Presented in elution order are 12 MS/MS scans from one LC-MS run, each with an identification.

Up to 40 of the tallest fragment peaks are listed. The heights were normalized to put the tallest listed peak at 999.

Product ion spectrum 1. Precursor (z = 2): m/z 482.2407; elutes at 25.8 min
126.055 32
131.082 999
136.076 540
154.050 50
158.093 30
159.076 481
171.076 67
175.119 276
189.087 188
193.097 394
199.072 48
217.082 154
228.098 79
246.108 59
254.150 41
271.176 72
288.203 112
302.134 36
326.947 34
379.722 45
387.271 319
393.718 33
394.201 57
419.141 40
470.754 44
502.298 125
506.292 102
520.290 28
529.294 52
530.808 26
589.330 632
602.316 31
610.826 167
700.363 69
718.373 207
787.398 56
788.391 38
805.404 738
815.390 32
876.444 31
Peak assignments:
y1	175.119
y2	288.203
y3	387.271
y4	502.298
y5	589.330
y6	718.373
y7	805.404
y8	876.444
b2	159.076
b3	246.108
y1-17	158.093
y2-17	271.176
y6-18	700.363
y7-18	787.398
y7-18^2	394.201
b3-18	228.098
a2	131.082
int(SE-28)	189.087
int(SE-18)	199.072
int(SE)	217.082
int(SDV)	302.134
int(SESD)	419.141
Suggested sequence: SASESDVLR
Assignment confidence: firm
Modified residues: none
Monoisotopic mass: 962.4669 Da
Precursor error: -0.0 ppm
Cleavages seen: 8 of 8
Residues whose order the peaks leave open: none

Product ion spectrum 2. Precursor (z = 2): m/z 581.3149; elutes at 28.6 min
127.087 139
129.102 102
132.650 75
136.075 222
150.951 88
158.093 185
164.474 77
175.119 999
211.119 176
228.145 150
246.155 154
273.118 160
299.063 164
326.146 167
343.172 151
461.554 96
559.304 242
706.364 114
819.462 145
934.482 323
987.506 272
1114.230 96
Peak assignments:
y1	175.119
y6	706.364
y7	819.462
y8	934.482
b2	228.145
b3	343.172
b9	987.506
y1-17	158.093
y2-17	273.118
b2-17	211.119
b3-17	326.146
Suggested sequence: ARDITTTLDR
Assignment confidence: good
Modified residues: none
Monoisotopic mass: 1160.6149 Da
Precursor error: +0.3 ppm
Cleavages seen: 4 of 9
Residues whose order the peaks leave open: A1-R2, T5-D9

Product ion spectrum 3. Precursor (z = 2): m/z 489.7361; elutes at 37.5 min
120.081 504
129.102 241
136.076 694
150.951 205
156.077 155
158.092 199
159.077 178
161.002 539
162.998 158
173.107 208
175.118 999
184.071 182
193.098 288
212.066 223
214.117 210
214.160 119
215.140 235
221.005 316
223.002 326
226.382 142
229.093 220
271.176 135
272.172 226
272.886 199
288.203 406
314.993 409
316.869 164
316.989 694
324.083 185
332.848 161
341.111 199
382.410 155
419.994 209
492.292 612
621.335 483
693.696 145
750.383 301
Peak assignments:
y1	175.118
y2	288.203
y4	492.292
y5	621.335
y6	750.383
b2	229.093
y1-17	158.092
y2-17	271.176
b2-17	212.066
b3-17	341.111
imm. F	120.081
Suggested sequence: NNEEGFLR
Assignment confidence: firm
Modified residues: none
Monoisotopic mass: 977.4567 Da
Precursor error: +1.0 ppm
Cleavages seen: 5 of 7
Residues whose order the peaks leave open: G5-F6

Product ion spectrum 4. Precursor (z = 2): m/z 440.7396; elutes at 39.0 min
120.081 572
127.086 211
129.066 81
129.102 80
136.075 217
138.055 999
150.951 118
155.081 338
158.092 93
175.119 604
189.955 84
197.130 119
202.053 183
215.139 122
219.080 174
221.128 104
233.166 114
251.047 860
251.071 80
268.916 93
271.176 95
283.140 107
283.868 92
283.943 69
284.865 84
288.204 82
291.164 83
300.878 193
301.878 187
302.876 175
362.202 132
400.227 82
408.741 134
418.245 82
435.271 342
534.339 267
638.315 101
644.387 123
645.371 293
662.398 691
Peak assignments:
y1	175.119
y2	288.204
y3	435.271
y4	534.339
y5	662.398
b2	219.080
y1-17	158.092
y2-17	271.176
y3-17	418.245
y5-17	645.371
b2-64	155.081
b3-64	283.140
prec-64^2	408.741
imm. F	120.081
Suggested sequence: AM[Oxidation]QVFLR
Assignment confidence: firm
Modified residues: oxidation on M2
Monoisotopic mass: 879.4637 Da
Precursor error: +1.1 ppm
Cleavages seen: 5 of 6
Residues whose order the peaks leave open: A1-M2

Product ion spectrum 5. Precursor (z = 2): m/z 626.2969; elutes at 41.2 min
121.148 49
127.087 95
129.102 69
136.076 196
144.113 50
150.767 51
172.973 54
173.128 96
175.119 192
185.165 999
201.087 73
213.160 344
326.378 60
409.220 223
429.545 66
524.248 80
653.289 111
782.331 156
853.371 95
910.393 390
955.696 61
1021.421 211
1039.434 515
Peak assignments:
y1	175.119
y3	409.220
y4	524.248
y5	653.289
y6	782.331
y7	853.371
y8	910.393
y9	1039.434
b2	213.160
y9-18	1021.421
a2	185.165
int(AE)	201.087
Suggested sequence: VIEGAEEDSFR
Assignment confidence: firm
Modified residues: none
Monoisotopic mass: 1250.5779 Da
Precursor error: +1.1 ppm
Cleavages seen: 8 of 10
Residues whose order the peaks leave open: V1-I2, S9-F10

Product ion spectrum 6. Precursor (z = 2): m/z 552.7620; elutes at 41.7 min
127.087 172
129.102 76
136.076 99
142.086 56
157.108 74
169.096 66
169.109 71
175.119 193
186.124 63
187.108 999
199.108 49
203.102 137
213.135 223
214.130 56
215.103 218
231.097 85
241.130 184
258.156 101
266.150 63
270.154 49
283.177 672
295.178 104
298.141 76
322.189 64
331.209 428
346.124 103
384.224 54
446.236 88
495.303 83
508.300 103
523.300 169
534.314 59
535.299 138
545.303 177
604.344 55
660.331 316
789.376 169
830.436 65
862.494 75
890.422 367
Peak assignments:
y1	175.119
y3	331.209
y4	446.236
y5	545.303
y6	660.331
y7	789.376
y8	890.422
b2	215.103
y1-18	157.108
b3-18	298.141
a2	187.108
int(TE-28)	203.102
int(TE)	231.097
int(TED)	346.124
Suggested sequence: DVTEDVDGVR
Assignment confidence: firm
Modified residues: none
Monoisotopic mass: 1103.5095 Da
Precursor error: -0.0 ppm
Cleavages seen: 7 of 9
Residues whose order the peaks leave open: D1-V2, G8-V9

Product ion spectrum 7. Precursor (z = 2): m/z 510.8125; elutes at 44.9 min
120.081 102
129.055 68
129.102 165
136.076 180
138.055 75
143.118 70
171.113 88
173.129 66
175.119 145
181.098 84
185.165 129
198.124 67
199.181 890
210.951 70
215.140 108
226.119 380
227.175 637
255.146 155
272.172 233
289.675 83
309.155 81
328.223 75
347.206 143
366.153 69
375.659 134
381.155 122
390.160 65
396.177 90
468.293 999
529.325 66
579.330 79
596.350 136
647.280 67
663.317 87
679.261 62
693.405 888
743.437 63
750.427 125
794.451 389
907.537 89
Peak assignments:
y1	175.119
y2	272.172
y4	468.293
y5	596.350
y6	693.405
y6^2	347.206
y7	794.451
y8	907.537
b2	227.175
b3	328.223
y2-17	255.146
y5-17	579.330
a2	199.181
int(PQ-28)	198.124
int(LT)	215.140
int(PQ)	226.119
Suggested sequence: ILTPQPVPR
Assignment confidence: firm
Modified residues: none
Monoisotopic mass: 1019.6128 Da
Precursor error: -2.3 ppm
Cleavages seen: 7 of 8
Residues whose order the peaks leave open: P6-V7

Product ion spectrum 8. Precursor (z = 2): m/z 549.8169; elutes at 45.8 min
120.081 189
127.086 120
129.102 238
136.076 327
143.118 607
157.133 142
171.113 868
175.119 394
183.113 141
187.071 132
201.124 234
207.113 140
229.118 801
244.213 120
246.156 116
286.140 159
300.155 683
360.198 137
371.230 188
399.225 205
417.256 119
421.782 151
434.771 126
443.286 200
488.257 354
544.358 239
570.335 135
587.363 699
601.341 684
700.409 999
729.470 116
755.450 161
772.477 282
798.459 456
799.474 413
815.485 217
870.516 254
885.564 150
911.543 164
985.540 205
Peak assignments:
y1	175.119
y3	360.198
y4	488.257
y5	601.341
y6	700.409
y7	799.474
y8	870.516
y9	985.540
b2	229.118
b3	300.155
b4	399.225
a2	201.124
a4	371.230
int(AV-28)	143.118
int(AV)	171.113
int(DA)	187.071
int(DAV)	286.140
Suggested sequence: LDAVVIQQGR
Assignment confidence: firm
Modified residues: none
Monoisotopic mass: 1097.6193 Da
Precursor error: -0.1 ppm
Cleavages seen: 8 of 9
Residues whose order the peaks leave open: Q8-G9

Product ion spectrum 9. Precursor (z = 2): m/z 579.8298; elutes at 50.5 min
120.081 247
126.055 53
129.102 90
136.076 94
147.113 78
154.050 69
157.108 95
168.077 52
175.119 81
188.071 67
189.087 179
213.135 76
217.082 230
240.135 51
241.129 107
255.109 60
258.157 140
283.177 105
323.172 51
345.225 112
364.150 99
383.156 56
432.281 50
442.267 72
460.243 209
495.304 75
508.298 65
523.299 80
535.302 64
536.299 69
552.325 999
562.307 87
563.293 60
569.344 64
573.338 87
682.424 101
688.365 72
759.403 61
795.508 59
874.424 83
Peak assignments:
y1	147.113
y4	432.281
y5	569.344
y6	682.424
y7	795.508
b2	217.082
b3	364.150
y1-18	129.102
a2	189.087
imm. F	120.081
Suggested sequence: SEFLLHTIAK
Assignment confidence: firm
Modified residues: none
Monoisotopic mass: 1157.6445 Da
Precursor error: +0.5 ppm
Cleavages seen: 6 of 9
Residues whose order the peaks leave open: S1-E2, T7-A9

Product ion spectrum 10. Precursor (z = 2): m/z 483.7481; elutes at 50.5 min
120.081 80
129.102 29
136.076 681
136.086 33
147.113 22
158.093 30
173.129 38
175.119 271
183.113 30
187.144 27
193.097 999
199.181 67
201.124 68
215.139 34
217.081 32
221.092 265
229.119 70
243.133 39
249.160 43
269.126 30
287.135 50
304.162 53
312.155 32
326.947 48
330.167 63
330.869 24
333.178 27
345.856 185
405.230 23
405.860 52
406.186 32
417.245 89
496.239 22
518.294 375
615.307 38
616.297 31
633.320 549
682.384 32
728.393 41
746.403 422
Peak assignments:
y1	175.119
y2	304.162
y3	417.245
y4	518.294
y5	633.320
y6	746.403
b2	221.092
y1-17	158.093
y2-17	287.135
y5-18	615.307
y5-17	616.297
y6-18	728.393
a2	193.097
int(TI-28)	187.144
int(LD-28)	201.124
int(TI)	215.139
int(DT)	217.081
int(LD)	229.119
int(IE)	243.133
int(LDT-18)	312.155
int(LDT)	330.167
imm. Y	136.076
Suggested sequence: GYLDTIER
Assignment confidence: firm
Modified residues: none
Monoisotopic mass: 965.4818 Da
Precursor error: -0.2 ppm
Cleavages seen: 6 of 7
Residues whose order the peaks leave open: G1-Y2

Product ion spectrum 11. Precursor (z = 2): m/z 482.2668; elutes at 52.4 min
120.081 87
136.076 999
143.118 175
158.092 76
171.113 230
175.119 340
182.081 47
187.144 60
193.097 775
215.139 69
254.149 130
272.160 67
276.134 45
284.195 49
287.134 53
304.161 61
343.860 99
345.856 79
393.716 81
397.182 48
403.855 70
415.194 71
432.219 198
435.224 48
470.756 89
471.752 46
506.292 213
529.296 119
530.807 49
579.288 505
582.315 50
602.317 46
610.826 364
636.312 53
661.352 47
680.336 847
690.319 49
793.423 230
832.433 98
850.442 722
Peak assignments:
y1	175.119
y2	304.161
y3	432.219
y4	579.288
y5	680.336
y6	793.423
y7	850.442
b2	171.113
b3	284.195
y1-17	158.092
y2-17	287.134
y3-17	415.194
y7-18	832.433
a2	143.118
int(LT-28)	187.144
int(LT)	215.139
int(GLT-18)	254.149
int(GLT)	272.160
int(FQ)	276.134
imm. F	120.081
Suggested sequence: LGLTFQER
Assignment confidence: firm
Modified residues: none
Monoisotopic mass: 962.5185 Da
Precursor error: +0.5 ppm
Cleavages seen: 7 of 7
Residues whose order the peaks leave open: none

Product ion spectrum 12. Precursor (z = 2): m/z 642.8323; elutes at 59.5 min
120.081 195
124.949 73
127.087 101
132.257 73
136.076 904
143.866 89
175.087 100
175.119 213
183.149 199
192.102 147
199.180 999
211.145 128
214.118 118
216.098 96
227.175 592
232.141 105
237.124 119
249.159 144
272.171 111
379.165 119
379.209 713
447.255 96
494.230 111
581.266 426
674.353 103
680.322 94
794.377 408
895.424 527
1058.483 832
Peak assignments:
y1	175.119
y2	232.141
y3	379.209
y4	494.230
y5	581.266
y7	794.377
y8	895.424
y9	1058.483
b2	227.175
a2	199.180
int(NV)	214.118
int(TN)	216.098
imm. F	120.081
imm. Y	136.076
Suggested sequence: ILYTNVSDFGR
Assignment confidence: firm
Modified residues: none
Monoisotopic mass: 1283.6510 Da
Precursor error: -0.7 ppm
Cleavages seen: 8 of 10
Residues whose order the peaks leave open: N5-V6

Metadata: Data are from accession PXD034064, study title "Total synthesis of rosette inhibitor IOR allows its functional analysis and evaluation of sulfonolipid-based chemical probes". Proteolysis was carried out with trypsin.